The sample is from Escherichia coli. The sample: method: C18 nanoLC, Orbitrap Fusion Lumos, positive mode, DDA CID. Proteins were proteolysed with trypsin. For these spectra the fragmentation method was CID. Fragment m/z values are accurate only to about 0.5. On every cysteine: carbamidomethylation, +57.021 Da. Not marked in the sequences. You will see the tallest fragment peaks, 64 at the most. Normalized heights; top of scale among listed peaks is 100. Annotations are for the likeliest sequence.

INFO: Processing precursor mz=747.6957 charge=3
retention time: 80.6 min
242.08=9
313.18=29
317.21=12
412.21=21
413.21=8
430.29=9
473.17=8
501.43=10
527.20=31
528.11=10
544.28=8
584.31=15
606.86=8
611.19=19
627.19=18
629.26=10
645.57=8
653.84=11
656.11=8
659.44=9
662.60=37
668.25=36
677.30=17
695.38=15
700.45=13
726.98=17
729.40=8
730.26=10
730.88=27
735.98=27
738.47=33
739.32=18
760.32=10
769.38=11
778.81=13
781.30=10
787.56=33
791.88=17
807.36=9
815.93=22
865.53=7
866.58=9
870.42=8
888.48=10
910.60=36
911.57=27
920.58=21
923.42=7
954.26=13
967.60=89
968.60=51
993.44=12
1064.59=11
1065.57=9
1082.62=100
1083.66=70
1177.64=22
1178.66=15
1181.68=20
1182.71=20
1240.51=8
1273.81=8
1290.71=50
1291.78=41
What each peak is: 611.19 [y4], 668.25 [y5 +G], 781.30 [y6 +I], 923.42 [y8 +AA], 695.38 [b13²⁺], 787.56 [b15²⁺ +AI], 954.26 [b18²⁺ +GEM[+15.9949]], 317.21 [y2-H2O]
Candidates, best first:
* HVNNEIGVVQDIAAIGEM[+15.9949]CR (confidence 75%)
Measured neutral mass: 2240.065 Da